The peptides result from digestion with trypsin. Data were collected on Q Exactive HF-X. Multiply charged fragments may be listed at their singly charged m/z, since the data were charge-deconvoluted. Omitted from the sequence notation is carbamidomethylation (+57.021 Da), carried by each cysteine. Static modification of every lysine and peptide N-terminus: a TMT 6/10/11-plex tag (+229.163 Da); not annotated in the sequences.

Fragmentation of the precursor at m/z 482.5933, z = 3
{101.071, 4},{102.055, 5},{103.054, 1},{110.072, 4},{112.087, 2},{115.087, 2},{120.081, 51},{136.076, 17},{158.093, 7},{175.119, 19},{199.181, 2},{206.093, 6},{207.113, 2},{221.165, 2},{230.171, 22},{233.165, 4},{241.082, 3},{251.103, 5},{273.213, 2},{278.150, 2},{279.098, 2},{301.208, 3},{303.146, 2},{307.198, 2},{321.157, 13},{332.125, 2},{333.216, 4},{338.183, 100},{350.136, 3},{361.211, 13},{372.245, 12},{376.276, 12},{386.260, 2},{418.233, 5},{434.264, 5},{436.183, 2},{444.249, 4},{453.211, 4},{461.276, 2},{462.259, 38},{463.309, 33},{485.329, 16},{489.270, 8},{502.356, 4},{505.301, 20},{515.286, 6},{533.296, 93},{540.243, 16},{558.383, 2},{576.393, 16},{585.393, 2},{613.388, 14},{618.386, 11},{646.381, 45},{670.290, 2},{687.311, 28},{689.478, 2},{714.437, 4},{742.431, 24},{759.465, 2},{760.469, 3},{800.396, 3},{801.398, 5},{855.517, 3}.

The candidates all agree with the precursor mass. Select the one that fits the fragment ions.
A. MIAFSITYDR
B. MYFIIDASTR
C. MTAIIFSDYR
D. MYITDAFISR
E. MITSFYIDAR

(C)
Matched b and y ions by option: 3 for A, 2 for B, 11 for C, 2 for D and 2 for E.

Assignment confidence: 99%
Assignments: imm. R-NH3 at 112.087, imm. F at 120.081, imm. Y at 136.076, y1-NH3 at 158.093, y1 at 175.119, cleaved tag at 230.171, internal DY-CO at 251.103, internal DY at 279.098, y2-NH3 at 321.157, internal FSD-H2O at 332.125, a1 at 333.216, y2 at 338.183, internal FSD at 350.136, b1 at 361.211, a2 at 434.264, y3-NH3 at 436.183, b2-H2O at 444.249, y3 at 453.211, internal IIFS at 461.276, b2 at 462.259, a3 at 505.301, b3-H2O at 515.286, b3 at 533.296, y4 at 540.243, a4 at 618.386, b4 at 646.381, y5-NH3 at 670.290, y5 at 687.311, b5 at 759.465, y6 at 800.396